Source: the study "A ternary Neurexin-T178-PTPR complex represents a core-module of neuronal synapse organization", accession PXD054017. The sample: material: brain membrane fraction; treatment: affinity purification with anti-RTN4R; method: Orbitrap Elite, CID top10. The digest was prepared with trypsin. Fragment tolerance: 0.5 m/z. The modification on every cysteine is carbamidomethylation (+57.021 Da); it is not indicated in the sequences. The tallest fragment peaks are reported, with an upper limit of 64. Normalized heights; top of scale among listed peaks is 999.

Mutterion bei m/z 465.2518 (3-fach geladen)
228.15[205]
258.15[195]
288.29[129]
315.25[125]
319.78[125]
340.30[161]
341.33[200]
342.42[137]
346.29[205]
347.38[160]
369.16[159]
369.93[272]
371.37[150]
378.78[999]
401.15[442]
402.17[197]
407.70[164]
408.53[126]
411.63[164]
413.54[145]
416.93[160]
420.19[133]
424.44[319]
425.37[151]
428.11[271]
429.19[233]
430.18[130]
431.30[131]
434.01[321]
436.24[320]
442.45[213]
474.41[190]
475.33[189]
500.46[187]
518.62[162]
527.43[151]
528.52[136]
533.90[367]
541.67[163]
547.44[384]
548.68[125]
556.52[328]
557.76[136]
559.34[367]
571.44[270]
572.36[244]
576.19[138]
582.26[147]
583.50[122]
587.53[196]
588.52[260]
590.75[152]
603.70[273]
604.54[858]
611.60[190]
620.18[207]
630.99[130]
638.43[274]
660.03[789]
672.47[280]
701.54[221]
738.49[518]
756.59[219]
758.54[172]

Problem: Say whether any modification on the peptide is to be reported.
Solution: No, there is none to report.

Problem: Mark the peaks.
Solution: 378.78 is y8 2+, 556.52 is y12 2+, 638.43 is b7, 756.59 is y8, 340.30 is b4, 315.25 is y3, 319.78 is b7 2+

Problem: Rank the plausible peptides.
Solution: GPQGLGQPSGSLPAK (almost certain)

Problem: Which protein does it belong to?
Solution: Protein bassoon (Bsn, O88737, Mus musculus), residues 556 to 570.

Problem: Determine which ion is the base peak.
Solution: m/z 378.78 corresponds to y8 2+, i.e. the last 8 residues (PSGSLPAK), charge 2+.

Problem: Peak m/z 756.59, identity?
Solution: The identity of the m/z 756.59 peak is y8: the last 8 residues (PSGSLPAK), charge 1+.